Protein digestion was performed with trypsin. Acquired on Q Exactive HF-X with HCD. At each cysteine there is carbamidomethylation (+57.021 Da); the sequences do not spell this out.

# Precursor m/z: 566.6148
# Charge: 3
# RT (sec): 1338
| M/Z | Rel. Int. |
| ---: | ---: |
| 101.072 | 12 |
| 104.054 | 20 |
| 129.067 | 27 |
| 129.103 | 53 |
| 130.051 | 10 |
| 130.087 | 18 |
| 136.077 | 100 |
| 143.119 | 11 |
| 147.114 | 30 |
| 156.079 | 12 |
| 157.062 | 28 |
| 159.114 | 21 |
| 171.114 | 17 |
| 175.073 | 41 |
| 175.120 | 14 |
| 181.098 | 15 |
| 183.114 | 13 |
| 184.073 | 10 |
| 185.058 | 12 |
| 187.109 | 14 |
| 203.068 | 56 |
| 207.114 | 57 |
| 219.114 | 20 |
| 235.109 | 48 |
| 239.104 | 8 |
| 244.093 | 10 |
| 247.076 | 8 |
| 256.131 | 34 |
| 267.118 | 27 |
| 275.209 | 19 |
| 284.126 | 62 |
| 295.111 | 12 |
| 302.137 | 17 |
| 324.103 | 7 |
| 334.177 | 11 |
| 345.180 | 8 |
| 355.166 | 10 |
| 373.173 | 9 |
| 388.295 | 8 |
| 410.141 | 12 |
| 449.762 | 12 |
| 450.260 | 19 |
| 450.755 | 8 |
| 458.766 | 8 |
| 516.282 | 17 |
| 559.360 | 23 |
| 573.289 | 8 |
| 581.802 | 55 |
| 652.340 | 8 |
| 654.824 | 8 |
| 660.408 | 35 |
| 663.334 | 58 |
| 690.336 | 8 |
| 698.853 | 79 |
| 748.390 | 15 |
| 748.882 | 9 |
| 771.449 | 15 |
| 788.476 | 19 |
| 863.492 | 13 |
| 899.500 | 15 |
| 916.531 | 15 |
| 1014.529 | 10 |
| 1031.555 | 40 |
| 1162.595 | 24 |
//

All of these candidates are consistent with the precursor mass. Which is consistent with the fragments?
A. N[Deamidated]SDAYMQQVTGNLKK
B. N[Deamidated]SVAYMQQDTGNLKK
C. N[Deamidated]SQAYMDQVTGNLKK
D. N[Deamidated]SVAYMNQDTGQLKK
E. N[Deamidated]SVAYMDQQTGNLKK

N[Deamidated]SVAYMDQQTGNLKK, listed as E.

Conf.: 0.98
Labelled peaks: imm Q (101.072), imm M (104.054), y1-H2O (129.103), y1-NH3 (130.087), imm Y (136.077), internal VA-CO (143.119), y1 (147.114), internal SV-CO (159.114), internal VA (171.114), a2 (175.073), b2-H2O (185.058), internal SV (187.109), b2 (203.068), internal AY-CO (207.114), internal AY (235.109), internal DQ (244.093), internal MD (247.076), internal YM-CO (267.118), y2 (275.209), b3-H2O (284.126), internal YM (295.111), b3 (302.137), internal VAY (334.177), a4 (345.180), b4-H2O (355.166), b4 (373.173), y3 (388.295), internal YMD (410.141), y8-H2O^2 (449.762), y8^2 (458.766), y9^2 (516.282), y5 (559.360), y10-NH3^2 (573.289), y10^2 (581.802), y11-NH3^2 (654.824), y6 (660.408), y11^2 (663.334), y12-NH3^2 (690.336), y12^2 (698.853), y13^2 (748.390), y8-NH3 (899.500), y8 (916.531), y9-NH3 (1014.529), y9 (1031.555), y10 (1162.595)